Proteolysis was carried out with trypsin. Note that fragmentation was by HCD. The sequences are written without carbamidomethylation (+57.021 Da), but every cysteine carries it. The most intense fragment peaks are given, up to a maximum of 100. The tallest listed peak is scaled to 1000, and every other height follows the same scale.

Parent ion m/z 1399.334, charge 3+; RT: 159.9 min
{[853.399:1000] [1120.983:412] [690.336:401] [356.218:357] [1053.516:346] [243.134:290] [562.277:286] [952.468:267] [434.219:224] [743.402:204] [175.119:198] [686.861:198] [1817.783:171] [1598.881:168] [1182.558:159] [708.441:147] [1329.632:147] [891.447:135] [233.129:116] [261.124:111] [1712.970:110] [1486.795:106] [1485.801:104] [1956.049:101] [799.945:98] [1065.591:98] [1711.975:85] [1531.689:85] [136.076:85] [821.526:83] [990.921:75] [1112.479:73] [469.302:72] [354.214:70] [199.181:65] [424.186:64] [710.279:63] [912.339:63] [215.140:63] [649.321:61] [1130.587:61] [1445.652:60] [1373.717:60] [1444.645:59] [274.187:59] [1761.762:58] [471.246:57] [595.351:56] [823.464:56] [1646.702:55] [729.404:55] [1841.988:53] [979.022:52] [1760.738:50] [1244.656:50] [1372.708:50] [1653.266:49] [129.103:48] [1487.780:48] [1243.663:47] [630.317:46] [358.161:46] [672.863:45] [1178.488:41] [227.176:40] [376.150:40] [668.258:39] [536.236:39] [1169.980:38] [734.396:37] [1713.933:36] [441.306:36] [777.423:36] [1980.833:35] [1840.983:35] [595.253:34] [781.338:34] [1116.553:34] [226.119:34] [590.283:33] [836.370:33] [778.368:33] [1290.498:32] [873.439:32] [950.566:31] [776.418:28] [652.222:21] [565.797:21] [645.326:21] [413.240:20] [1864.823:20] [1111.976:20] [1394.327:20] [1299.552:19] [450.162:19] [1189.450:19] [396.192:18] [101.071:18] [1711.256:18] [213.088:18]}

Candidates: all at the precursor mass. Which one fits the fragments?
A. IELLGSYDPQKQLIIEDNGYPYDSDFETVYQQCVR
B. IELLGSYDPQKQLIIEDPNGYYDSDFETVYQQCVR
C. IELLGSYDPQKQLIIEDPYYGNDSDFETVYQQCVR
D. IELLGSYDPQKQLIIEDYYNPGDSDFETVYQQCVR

C (IELLGSYDPQKQLIIEDPYYGNDSDFETVYQQCVR).

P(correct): 0.99
Fragment ions: 101.071 imm Q, 136.076 imm Y, 175.119 y1, 199.181 internal LL-CO, 213.088 internal DP, 215.140 a2, 226.119 internal PQ, 227.176 internal LL, 233.129 internal PY-CO, 243.134 b2, 261.124 internal PY, 274.187 y2, 354.214 internal PQK, 356.218 b3, 358.161 internal IED, 376.150 internal YDP, 413.240 internal ELLG, 424.186 internal PYY, 434.219 y3, 441.306 a4, 450.162 internal YGND, 469.302 b4, 471.246 internal IIED, 562.277 y4, 595.253 internal PYYGN, 595.351 b6-H2O, 686.861 b12^2, 690.336 y5, 708.441 internal PQKQLI, 710.279 internal PYYGND, 734.396 b13-H2O^2, 743.402 b13^2, 776.418 b7, 799.945 b14^2, 836.370 y6-NH3, 853.399 y6, 873.439 b8-H2O, 891.447 b8, 952.468 y7, 990.921 y16^2, 1053.516 y8, 1111.976 y18-H2O^2, 1112.479 y18-NH3^2, 1116.553 b10, 1120.983 y18^2, 1169.980 y19-NH3^2, 1178.488 y19^2, 1182.558 y9, 1244.656 b11, 1299.552 y21^2, 1329.632 y10, 1372.708 b12, 1373.717 b12 M+1, 1444.645 y11, 1445.652 y11 M+1, 1485.801 b13, 1486.795 b13 M+1, 1531.689 y12, 1598.881 b14, 1646.702 y13, 1653.266 y27^2, 1711.975 b15, 1712.970 b15 M+1, 1760.738 y14, 1817.783 y15, 1956.049 b17, 1980.833 y16